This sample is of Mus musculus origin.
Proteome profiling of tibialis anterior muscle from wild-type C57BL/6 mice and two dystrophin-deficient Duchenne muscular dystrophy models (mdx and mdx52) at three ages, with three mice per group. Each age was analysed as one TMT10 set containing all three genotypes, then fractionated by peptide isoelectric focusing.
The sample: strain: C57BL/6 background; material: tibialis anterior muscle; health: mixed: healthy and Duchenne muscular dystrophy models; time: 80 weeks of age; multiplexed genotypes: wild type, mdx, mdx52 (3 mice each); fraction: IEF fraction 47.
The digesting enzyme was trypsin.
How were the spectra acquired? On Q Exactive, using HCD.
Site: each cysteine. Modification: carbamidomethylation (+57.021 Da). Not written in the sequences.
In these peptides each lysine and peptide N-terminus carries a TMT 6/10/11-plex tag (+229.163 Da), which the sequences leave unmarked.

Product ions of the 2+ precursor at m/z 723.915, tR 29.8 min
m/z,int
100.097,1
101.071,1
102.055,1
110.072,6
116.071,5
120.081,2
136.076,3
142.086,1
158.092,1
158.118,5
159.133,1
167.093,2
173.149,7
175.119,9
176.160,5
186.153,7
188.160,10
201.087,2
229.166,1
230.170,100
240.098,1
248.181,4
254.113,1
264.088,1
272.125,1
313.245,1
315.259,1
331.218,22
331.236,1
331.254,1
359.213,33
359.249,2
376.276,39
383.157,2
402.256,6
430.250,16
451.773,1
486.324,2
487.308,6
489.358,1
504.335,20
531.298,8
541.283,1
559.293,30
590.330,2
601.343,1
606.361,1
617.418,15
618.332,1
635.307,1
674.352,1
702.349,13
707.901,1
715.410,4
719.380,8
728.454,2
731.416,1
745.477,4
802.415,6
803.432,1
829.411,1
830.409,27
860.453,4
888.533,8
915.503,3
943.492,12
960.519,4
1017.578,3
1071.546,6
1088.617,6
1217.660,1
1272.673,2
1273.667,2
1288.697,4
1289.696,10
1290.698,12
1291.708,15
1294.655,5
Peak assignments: 230.170 is intact tag | 376.276 is y1 | 359.213 is b1 | 559.293 is b3 | 830.409 is b5 | 331.218 is a1 | 504.335 is y2 | 430.250 is b2 | 617.418 is y3 | 702.349 is b4 | 943.492 is b6 | 888.533 is y5 | 531.298 is a3 | 1071.546 is b7 | 1088.617 is y7 | 802.415 is a5 | 402.256 is a2 | 487.308 is y2-NH3 | 745.477 is y4 | 915.503 is a6 | 1017.578 is y6 | 201.087 is internal-AE | 359.249 is y1-NH3 | 486.324 is y2-H2O | 728.454 is y4-NH3 | 272.125 is internal-E(+14.02)Q | 674.352 is a4 | 102.055 is immonium E | 101.071 is immonium Q | 541.283 is b3-H2O | 254.113 is internal-E(+14.02)Q-H2O
Rank 1: EAEE(+14.02)QLQK - 90%
Modifications: methylation on E4
Chemical formula: C57[13C]8H109N13[15N]2O21
Theoretical neutral mass: 1445.8132 Da
Explained intensity: 71%
Backbone bonds with an ion: 7 of 7
From protein: Plectin (Plec, Q9QXS1)